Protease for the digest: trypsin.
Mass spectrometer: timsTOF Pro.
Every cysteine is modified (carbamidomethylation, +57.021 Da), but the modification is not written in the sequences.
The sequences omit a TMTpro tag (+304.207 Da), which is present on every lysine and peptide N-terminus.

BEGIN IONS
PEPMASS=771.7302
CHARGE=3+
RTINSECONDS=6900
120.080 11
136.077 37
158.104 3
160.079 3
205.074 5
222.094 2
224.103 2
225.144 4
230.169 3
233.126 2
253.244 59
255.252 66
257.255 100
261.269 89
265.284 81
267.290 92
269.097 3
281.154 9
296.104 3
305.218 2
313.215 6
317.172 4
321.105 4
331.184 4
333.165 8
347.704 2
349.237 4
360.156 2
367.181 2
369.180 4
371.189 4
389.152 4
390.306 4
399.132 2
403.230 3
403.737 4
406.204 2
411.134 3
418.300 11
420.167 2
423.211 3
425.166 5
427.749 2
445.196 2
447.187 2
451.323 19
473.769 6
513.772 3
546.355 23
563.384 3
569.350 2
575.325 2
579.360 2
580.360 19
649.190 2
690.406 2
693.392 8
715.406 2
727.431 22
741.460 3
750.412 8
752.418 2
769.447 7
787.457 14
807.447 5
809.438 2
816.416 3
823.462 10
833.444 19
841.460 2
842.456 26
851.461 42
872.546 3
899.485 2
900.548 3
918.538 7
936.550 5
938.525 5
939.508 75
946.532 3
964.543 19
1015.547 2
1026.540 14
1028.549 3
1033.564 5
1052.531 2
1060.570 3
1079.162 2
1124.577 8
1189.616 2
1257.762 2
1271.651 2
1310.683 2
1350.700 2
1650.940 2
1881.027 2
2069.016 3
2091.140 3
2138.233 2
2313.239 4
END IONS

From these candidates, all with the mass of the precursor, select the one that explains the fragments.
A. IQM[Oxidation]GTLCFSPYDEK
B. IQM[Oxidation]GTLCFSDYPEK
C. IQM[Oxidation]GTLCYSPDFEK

Result: C, IQM[Oxidation]GTLCYSPDFEK. The b and y ions that match come to 11 for A, 11 for B and 15 for C.

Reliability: secure
Assignments: 451.323 [y1 +K], 580.360 [y2 +E], 727.431 [y3 +F], 842.456 [y4 +D], 939.508 [y5 +P], 1026.540 [y6 +S], 513.772 [y6++], 1189.616 [y7 +Y], 418.300 [b1 +I], 546.355 [b2 +Q], 693.392 [b3 +M[Oxidation]], 750.412 [b4 +G], 851.461 [b5 +T], 964.543 [b6 +L], 1124.577 [b7 +C], 787.457 [b5-CH4SO], 833.444 [b5-H2O], 900.548 [b6-CH4SO], 946.532 [b6-H2O], 1060.570 [b7-CH4SO], 390.306 [a1], 823.462 [a5], 936.550 [a6], 360.156 [internal-PDF], 411.134 [internal-CYS], 447.187 [internal-SPDF], 120.080 [Imm-F], 136.077 [Imm-Y]